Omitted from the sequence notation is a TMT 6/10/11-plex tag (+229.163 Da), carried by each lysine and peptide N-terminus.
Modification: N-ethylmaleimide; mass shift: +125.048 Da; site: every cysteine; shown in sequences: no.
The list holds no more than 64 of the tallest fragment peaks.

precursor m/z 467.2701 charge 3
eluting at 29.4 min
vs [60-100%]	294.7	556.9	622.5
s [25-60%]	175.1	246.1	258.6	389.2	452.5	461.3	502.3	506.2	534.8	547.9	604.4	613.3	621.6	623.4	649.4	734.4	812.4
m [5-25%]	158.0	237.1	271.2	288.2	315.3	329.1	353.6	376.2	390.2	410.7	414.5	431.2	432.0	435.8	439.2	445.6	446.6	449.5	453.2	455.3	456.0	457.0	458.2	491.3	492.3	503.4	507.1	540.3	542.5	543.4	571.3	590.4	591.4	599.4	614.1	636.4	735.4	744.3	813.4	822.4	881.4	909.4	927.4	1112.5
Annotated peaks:
- 175.1: y1 +R
- 288.2: y2 +L
- 389.2: y3 +T
- 502.3: y4 +L
- 649.4: y5 +F
- 812.4: y6 +Y
- 927.4: y7 +D
- 542.5: y8++ +R
- 237.1: b2++ +SR
- 294.7: b3++ +D
- 376.2: b4++ +Y
- 449.5: b5++ +F
- 506.2: b6++ +L
- 1112.5: b7 +T
- 556.9: b7++
- 613.3: b8++ +L
- 158.0: y1-NH3
- 271.2: y2-NH3
- 909.4: y7-H2O
- 571.3: b3-NH3
- 881.4: b5-NH3
- 547.9: b7-H2O++
- 604.4: b8-H2O++
- 461.3: parent-H2O+++
- 390.2: y3 iso1
- 503.4: y4 iso1
- 813.4: y6 iso1
Putative peptide: SRDYFLTLR
Assignment confidence: firm, 99%
PTMs: only the fixed ones | Elemental formula: C61[13C]4H103N16[15N]O17 | Theoretical neutral mass: 1398.7822 Da | Mass error: +4.4 ppm | Bond coverage: 8 of 8 | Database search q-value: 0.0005 | Protein match: Transmembrane protein 39B (Tmem39b, Q810L4) | Protein's organism: Mus musculus | Order not fixed by the main ion series: none

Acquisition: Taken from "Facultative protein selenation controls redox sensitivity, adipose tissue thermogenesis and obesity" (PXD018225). The origin of the sample is Mus musculus. The protein sample was treated with trypsin for digestion. Instrument used: LTQ Orbitrap Velos. Fragmentation used: CID. Expect fragment mass errors of up to 0.5 m/z.